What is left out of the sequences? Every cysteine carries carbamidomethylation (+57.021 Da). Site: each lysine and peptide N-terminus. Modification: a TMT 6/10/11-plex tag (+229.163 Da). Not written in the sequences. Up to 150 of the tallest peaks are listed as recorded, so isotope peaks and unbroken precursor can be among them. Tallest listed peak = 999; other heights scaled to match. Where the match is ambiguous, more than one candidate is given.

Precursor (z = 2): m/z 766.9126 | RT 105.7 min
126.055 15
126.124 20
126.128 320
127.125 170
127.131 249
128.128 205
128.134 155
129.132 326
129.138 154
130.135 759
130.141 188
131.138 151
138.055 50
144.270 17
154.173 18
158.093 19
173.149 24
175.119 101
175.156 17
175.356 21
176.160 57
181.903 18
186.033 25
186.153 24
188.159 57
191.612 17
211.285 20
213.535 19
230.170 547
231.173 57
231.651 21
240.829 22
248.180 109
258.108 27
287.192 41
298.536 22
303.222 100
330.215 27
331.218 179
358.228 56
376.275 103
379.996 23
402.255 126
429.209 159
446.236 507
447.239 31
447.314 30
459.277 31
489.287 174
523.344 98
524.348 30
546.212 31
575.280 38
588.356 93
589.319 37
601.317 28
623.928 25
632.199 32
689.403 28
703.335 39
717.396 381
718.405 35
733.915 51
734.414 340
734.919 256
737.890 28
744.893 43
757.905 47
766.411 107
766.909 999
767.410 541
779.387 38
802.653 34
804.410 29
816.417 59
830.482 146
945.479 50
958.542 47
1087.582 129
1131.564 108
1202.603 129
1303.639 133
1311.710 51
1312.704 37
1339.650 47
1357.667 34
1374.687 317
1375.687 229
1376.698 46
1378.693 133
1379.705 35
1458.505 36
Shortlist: {"TASVEIQEPSSR": "99%"}
Modifications: only the fixed ones
Formula: C61[13C]4H110N17[15N]O24
Intensity explained: 70%
Backbone bonds with an ion: 9 of 11
From protein: Integrin alpha-6 (ITGA6, P23229)
Protein positions: 622-633
Organism: Homo sapiens
Precursor neutral mass: 1531.811 Da
Order not fixed by the main ion series: P9-S11
Explained peaks: [(175.119, "y1"), (446.236, "y4"), (575.280, "y5"), (703.335, "y6"), (816.417, "y7"), (1131.564, "y10"), (1202.603, "y11"), (331.218, "b1"), (402.255, "b2"), (489.287, "b3"), (588.356, "b4"), (717.396, "b5"), (830.482, "b6"), (958.542, "b7"), (1087.582, "b8"), (158.093, "y1-NH3"), (429.209, "y4-NH3"), (303.222, "a1"), (689.403, "a5"), (757.905, "precursor-H2O²⁺"), (766.909, "precursor²⁺"), (258.108, "int. QE"), (230.170, "cleaved tag"), (126.124, "tag reporter"), (126.128, "tag reporter"), (127.125, "tag reporter"), (127.131, "tag reporter"), (128.128, "tag reporter"), (128.134, "tag reporter"), (129.132, "tag reporter"), (129.138, "tag reporter"), (130.135, "tag reporter"), (130.141, "tag reporter"), (131.138, "tag reporter"), (231.173, "cleaved tag M+1"), (447.239, "y4 M+1"), (718.405, "b5 M+1"), (767.410, "precursor²⁺ M+1")]

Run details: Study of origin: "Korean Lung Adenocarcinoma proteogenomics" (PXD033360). The analysed material came from Homo sapiens. Conditions of this sample: material: lung tissue; clinical group: never-smoker lung adenocarcinoma without EGFR or ALK alteration; extract: tryptic peptides, high-pH reversed-phase fraction, global proteome; fraction: 20. Digestion: trypsin. Instrument: Q Exactive (fragmentation by HCD).